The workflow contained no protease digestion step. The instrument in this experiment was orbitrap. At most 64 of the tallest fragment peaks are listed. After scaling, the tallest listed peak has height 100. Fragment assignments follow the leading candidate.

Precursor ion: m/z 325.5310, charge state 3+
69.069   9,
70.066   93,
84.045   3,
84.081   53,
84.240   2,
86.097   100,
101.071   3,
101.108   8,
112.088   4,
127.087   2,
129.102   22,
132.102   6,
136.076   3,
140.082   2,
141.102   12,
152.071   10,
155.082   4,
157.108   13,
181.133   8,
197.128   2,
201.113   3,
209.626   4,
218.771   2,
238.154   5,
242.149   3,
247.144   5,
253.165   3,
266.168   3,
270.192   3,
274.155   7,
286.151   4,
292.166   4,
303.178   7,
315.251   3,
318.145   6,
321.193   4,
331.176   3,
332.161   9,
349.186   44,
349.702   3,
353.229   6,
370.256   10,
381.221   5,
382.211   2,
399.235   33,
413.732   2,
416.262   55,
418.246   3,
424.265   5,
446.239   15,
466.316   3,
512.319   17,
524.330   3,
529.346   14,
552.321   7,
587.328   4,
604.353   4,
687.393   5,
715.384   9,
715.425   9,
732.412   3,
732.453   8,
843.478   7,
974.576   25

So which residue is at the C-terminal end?
That is leucine or isoleucine (L/I).

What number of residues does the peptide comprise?
8 residues long.

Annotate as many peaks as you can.
imm. L/I	86.097
imm. P	70.066
y3	416.262
imm. K-NH3	84.081
b3	349.186
y3-NH3	399.235
prec	974.576
y4-NH3	512.319
b4	446.239
y4	529.346
b3-NH3	332.161
b6	715.425
a1	101.108
b7	843.478
b2-H2O	274.155
internal YGP	318.145
y1	132.102
internal GPIR	424.265
internal GP	155.082
b2	292.166
imm. R-NH3	112.088
a3	321.193
imm. Q-NH3	84.045
imm. Q	101.071
y2-H2O	242.149
imm. Y	136.076
b6-NH3(2+)	349.702
a4	418.246
internal IR	270.192
b3-H2O	331.176
internal GP-CO	127.087
b7-NH3(2+)	413.732

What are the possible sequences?
KYGPIRQI
Estimated probability: 0.99

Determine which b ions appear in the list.
b2, b3, b4, b6 and b7.

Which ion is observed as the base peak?
That's imm. L/I at m/z 86.097, in other words the immonium ion of leucine or isoleucine.

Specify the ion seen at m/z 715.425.
The peak at m/z 715.425 is b6: the first 6 residues (KYGPIR), charge 1+.

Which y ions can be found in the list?
y1, y3 and y4.